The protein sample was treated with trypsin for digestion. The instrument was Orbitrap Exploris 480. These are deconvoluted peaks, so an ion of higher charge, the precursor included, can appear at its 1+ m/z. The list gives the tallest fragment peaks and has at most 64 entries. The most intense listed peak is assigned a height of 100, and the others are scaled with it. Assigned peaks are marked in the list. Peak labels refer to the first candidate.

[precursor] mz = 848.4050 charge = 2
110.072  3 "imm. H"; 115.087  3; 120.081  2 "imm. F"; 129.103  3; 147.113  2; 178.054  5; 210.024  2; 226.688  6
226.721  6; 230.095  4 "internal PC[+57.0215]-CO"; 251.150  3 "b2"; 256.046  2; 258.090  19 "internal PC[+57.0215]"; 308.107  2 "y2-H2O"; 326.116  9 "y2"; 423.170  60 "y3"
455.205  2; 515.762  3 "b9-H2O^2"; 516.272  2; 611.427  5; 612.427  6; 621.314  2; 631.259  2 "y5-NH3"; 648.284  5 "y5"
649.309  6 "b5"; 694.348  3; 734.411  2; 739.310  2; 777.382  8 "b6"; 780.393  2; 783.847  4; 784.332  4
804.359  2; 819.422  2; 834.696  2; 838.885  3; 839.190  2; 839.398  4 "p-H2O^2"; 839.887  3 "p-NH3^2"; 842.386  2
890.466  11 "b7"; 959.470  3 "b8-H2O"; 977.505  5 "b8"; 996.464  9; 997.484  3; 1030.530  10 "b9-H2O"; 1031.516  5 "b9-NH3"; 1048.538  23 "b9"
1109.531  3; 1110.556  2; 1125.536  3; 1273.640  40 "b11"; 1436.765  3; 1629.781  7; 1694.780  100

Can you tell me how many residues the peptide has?
Length: 14 residues.

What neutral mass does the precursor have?
1694.795 Da, i.e. (m/z − 1.00728) × 2.

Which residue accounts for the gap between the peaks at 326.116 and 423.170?
The gap amounts to 97.054; the matching residue is proline (P) at residue mass 97.053.

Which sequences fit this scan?
LHNFHQLSAPQPC[+57.0215]F [almost certain]

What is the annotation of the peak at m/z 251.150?
It is b2 at m/z 251.150: the first 2 residues (LH), charge 1+.

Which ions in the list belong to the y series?
y2, y3 and y5.